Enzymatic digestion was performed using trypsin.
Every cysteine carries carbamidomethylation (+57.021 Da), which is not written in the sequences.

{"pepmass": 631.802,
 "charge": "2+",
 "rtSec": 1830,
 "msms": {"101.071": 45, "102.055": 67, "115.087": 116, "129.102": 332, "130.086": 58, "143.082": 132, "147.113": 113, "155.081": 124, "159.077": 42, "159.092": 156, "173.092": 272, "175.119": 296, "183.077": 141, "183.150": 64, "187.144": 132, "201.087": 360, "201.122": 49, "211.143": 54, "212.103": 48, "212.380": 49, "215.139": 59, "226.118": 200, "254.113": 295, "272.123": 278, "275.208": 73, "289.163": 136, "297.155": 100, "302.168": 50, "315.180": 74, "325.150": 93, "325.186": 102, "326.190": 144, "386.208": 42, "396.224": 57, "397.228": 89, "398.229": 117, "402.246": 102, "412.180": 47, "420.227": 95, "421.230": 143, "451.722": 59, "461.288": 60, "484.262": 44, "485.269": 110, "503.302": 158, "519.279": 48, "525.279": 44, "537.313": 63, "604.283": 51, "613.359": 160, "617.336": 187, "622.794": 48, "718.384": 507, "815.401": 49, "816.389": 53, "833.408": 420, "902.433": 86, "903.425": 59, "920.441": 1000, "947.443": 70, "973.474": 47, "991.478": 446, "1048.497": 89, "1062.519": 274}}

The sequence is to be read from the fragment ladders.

A precursor at m/z 631.802 with charge 2+ means a neutral mass of 1261.589 Da.

The y-ion series, read from the C-terminus, with a start of 19.018 (water plus a proton):
y1 175.119: +156.101 = R
y2 289.163: +114.044 = N
y3 402.246: +113.083 = L/I
y5 617.336: +215.090 = a gap that could be N + T, or Q + S
y6 718.384: +101.048 = T
y7 833.408: +115.024 = tentatively D
y8 920.441: +87.033 = S
y9 991.478: +71.037 = A
y10 1062.519: +71.041 = A
The whole peptide (MH+) lies 200.08 above the last y ion, matching a gap that could be A + E

b ions in order from the N-terminus, measured from a proton (1.007):
b2 201.087: +200.080 = a gap that could be A + E
b3 272.123: +71.036 = A

Together the steps give <200.080>AAS<115.024>T<215.090>LNR, with each open stretch written as its mass. Read L as L or I.

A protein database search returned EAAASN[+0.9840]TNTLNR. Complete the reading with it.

The gap of 200.080 is EA, calculated 200.080.
The gap of 115.024 is N[+0.9840], calculated 115.027.
The gap of 215.090 is NT, calculated 215.091.
Calculated mass 1261.590 Da; observed 1261.589 Da.

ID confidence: very strong, 99%
Ions assigned: {"a1": 102.055, "internal AA-CO": 115.087, "internal AA": 143.082, "internal AS": 159.077, "a2": 173.092, "y1": 175.119, "b2-H2O": 183.077, "internal TL-CO": 187.144, "b2": 201.087, "internal TL": 215.139, "b3-H2O": 254.113, "b3": 272.123, "y2": 289.163, "b4-H2O": 325.150, "y3": 402.246, "b5-H2O": 412.180, "y8-H2O 2+": 451.722, "y5": 617.336, "p-H2O 2+": 622.794, "y6": 718.384, "y7-H2O": 815.401, "y7-NH3": 816.389, "y7": 833.408, "y8-H2O": 902.433, "y8-NH3": 903.425, "y8": 920.441, "y9-H2O": 973.474, "y9": 991.478, "y10": 1062.519}